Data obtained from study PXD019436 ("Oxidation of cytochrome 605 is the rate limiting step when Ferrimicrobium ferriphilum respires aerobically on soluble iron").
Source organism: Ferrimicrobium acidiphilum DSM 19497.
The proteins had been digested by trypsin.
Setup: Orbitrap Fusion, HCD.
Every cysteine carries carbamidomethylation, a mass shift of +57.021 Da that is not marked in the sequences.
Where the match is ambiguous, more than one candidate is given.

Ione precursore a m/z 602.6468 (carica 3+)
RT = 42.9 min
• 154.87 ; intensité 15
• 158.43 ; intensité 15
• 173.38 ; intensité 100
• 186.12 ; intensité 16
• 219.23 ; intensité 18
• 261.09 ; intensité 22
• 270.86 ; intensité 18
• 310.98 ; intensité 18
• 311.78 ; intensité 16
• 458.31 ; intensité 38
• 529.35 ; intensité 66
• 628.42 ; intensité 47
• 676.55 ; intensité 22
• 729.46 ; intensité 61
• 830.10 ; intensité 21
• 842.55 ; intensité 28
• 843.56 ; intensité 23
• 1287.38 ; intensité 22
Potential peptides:
#1 MESTMQQGALTVAGILR (prob. 90%)
Share of listed intensity explained: 46%; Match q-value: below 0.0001; Source protein: Long-chain-fatty-acid--CoA ligase (FEAC_23600, A0A0D8FRX7); Position in protein: 3-19; Taxon: Ferrimicrobium acidiphilum
Labelled peaks: 458.31 is y4, 529.35 is y5, 628.42 is y6, 729.46 is y7, 842.55 is y8, 261.09 is b2